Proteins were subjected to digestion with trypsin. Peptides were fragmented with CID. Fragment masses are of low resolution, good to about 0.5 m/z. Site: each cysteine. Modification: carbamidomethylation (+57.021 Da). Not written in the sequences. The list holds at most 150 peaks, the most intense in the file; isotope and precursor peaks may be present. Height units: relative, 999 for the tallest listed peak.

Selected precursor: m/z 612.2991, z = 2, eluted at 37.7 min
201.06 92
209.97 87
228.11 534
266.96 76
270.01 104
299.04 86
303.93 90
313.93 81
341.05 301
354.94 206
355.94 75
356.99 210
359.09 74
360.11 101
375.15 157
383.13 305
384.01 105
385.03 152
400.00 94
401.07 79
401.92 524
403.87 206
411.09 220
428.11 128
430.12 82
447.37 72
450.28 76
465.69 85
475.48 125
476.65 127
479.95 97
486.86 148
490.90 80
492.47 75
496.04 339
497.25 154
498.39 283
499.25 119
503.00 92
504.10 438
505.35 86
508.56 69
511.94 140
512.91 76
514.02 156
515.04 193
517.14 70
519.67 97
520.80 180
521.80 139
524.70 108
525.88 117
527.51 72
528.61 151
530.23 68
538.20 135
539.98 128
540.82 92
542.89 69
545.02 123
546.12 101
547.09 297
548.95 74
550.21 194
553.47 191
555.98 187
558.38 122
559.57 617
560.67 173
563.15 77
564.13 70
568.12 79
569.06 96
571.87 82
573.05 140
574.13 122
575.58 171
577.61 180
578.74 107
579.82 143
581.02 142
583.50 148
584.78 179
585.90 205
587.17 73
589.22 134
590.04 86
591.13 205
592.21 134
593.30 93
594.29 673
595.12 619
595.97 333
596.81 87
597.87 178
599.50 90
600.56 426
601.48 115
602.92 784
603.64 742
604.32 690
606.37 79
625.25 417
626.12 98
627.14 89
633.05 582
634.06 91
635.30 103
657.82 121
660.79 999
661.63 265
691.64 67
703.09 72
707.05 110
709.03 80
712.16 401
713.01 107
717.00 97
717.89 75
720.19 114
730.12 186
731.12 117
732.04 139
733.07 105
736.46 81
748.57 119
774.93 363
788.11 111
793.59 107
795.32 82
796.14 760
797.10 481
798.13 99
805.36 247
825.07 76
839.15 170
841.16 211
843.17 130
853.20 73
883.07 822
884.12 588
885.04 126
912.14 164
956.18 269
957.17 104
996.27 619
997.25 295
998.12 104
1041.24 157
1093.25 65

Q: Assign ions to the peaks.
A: y2 +ER (303.93), y3 +A (375.15), y4 +E (504.10), y5 +E (633.05), y6 +Y (796.14), y7 +S (883.07), y8 +L (996.27), b2 +LN (228.11), b3 +L (341.05), b4 +S (428.11), b5 +Y (591.13), b6 +E (720.19), y3-H2O (356.99), y9-NH3 (1093.25), b2-H2O (209.97), b4-NH3 (411.09), b6-NH3 (703.09), a5 (563.15), precursor-H2O++ (602.92), y5 13C (634.06), y6 13C (797.10), y7 13C (884.12), y8 13C (997.25)

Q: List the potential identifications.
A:
  LNLSYEEAER, 99%

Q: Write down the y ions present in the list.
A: y2, y3, y4, y5, y6, y7 and y8.

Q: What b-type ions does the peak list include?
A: b2, b3, b4, b5 and b6.

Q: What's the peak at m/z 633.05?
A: mz=633.05; ion=y5; description=the last 5 residues (EEAER), charge 1+